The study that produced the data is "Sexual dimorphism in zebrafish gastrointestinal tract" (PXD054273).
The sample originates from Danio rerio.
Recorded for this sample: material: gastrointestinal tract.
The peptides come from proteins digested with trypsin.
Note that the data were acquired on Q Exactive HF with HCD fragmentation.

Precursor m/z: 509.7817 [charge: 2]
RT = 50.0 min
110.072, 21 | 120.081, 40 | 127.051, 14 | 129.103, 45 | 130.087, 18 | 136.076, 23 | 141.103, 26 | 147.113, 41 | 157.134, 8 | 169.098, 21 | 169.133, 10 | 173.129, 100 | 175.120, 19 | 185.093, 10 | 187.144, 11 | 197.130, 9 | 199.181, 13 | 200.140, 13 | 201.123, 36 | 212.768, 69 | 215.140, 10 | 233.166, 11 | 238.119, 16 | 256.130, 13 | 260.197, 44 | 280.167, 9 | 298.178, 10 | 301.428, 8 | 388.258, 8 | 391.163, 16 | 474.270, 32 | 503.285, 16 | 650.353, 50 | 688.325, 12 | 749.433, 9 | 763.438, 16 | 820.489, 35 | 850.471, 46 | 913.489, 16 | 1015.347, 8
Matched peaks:
120.081: imm(F)
129.103: y1-H2O+
130.087: y1-NH3+
141.103: a2+
147.113: y1+
169.098: b2+
173.129: int SL-CO
185.093: int PS
201.123: int SL
238.119: b3-H2O+
256.130: b3+
260.197: y2+
280.167: int PSL-H2O
298.178: int PSL
391.163: int FGAD
474.270: y9++
503.285: y5+
650.353: y6+
763.438: y7+
850.471: y8+
Rank 1: APSLFGADIK
Chance of being right: 99%
Formula: C47H75N11O14
Error: -0.6 ppm
Share of listed intensity explained: 65%
Bond coverage: 7 of 9
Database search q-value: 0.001
Species: Danio rerio
Precursor neutral mass: 1017.549 Da
Specificity: one end was not made by the enzyme
Order taken from the database: G6-D8